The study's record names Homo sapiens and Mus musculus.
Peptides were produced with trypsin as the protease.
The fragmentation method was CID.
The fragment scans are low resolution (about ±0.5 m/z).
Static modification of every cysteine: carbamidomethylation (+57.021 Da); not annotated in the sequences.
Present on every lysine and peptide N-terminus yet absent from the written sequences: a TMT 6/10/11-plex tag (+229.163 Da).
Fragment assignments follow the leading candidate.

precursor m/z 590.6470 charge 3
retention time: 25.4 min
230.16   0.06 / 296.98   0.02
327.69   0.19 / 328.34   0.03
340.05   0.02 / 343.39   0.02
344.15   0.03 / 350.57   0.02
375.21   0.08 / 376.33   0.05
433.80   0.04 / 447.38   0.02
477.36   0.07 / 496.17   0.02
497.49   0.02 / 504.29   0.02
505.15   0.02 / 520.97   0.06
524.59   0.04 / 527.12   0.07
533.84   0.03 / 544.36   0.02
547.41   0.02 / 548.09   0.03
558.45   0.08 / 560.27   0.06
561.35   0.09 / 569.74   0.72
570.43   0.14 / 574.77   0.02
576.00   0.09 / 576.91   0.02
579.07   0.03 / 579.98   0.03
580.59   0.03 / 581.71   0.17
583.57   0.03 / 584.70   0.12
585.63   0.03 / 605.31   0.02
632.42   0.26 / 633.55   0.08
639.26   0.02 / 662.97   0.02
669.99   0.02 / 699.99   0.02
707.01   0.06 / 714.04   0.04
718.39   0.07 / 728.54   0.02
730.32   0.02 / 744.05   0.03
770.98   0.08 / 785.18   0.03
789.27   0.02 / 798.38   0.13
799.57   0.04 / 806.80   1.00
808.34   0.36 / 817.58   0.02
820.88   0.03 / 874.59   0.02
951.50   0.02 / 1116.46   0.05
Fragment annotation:
* 344.15 = b1
* 433.80 = y7^2
* 477.36 = y8^2
* 544.36 = y4-17
* 561.35 = y4
* 569.74 = b8^2
* 583.57 = y10^2
* 584.70 = precursor-18^3
* 632.42 = y5
* 633.55 = y5 13C
* 714.04 = y12^2
* 718.39 = b4
* 817.58 = b5
Assignment: NCTIVSPDAGGAK and a sodium ion in place of a proton (+21.982 Da), position not fixed by the fragments
Chance of being right: 90%
Alternative assignments: -
Precursor neutral mass: 1768.919 Da